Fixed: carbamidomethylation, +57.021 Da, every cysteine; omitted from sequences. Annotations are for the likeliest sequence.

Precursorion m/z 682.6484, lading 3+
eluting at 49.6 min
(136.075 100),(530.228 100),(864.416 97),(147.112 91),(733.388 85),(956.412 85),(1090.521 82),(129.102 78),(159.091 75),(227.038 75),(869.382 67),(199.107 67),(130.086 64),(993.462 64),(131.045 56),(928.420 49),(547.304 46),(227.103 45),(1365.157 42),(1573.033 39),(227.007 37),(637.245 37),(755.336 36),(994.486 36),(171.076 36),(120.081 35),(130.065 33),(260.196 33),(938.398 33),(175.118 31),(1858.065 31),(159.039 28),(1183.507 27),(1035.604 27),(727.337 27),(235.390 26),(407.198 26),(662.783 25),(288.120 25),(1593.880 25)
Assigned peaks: y1 147.112 | y2 260.196 | y5 547.304 | y6 733.388 | y7 864.416 | y8 993.462 | y9 1090.521 | b1 159.039 | b4 530.228 | b7 755.336 | b8 869.382 | b9 956.412 | y1-H2O 129.102 | y1-NH3 130.086 | b9-H2O 938.398 | a1 131.045 | a9 928.420 | int PE-CO 199.107 | int PE 227.103 | int SEA 288.120 | immonium W 159.091
Suggested sequence: [Carbamyl]-DNTRPGANSPEMWSEAIK (probable)
PTMs: carbamylation on the N-terminus; Mass error: -1.9 ppm; Explained intensity: 65%; Bonds covered: 11 of 17; Species: Homo sapiens; Observed mass: 2044.923 Da

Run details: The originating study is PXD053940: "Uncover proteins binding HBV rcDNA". Organism: Homo sapiens. Cleavage enzyme: trypsin. Acquired on Orbitrap Exploris 480 with HCD.